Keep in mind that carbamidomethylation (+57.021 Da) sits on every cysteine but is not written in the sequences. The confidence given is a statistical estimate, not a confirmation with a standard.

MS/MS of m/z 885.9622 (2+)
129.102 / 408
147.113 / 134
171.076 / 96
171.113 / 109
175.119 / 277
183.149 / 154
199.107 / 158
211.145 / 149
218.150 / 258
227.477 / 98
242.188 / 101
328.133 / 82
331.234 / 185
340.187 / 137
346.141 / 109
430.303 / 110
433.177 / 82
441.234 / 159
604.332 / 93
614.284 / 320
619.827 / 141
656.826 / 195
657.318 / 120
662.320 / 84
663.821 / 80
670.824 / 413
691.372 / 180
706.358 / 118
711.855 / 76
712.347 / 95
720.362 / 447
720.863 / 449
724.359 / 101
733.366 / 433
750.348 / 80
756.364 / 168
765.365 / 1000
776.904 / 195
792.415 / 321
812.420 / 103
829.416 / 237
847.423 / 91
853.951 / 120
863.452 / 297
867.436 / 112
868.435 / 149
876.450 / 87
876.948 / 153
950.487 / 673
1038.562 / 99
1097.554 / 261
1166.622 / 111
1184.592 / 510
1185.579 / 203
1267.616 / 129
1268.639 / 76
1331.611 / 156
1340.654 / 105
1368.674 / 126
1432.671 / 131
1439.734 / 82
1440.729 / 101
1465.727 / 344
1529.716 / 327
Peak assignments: y1 175.119, y6 604.332, y7 691.372, y8 792.415, y9 863.452, y10 950.487, y11 1097.554, y12 1184.592, y13 1331.611, y14 1432.671, y15 1529.716, y15++ 765.365, y16++ 829.416, b2 242.188, y13-CH4SO 1267.616, y14-CH4SO 1368.674, y15-CH4SO 1465.727, y15-CH4SO++ 733.366, y15-H2O++ 756.364, b6-NH3 657.318, precursor-CH4SO++ 853.951, precursor-H2O++ 876.948, int. PTM(ox)-H2O 328.133, int. PTM(ox) 346.141, int. PTM(ox)S 433.177
Possible identities:
1. LKPTM(ox)SFSATSASSLAR | 99%
Mods: oxidation on M5 | Formula: C75H127N21O26S | Precursor mass error: +6.6 ppm | Share of listed intensity explained: 51% | Bonds covered: 12 of 16 | Source protein: Protein-glutamine gamma-glutamyltransferase E (TGM3, A6QP57) | Location: 458-474 | Observed mass: 1769.910 Da

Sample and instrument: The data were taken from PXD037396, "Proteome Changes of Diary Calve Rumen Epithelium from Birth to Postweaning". Organism: Bos taurus. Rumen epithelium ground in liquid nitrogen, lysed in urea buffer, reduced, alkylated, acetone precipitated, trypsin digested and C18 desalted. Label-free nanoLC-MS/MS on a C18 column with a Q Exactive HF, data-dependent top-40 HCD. Experimental condition: strain: Holstein; material: rumen epithelium. Peptides were produced with trypsin as the protease. Tandem mass spectra were obtained on Q Exactive HF by means of HCD fragmentation.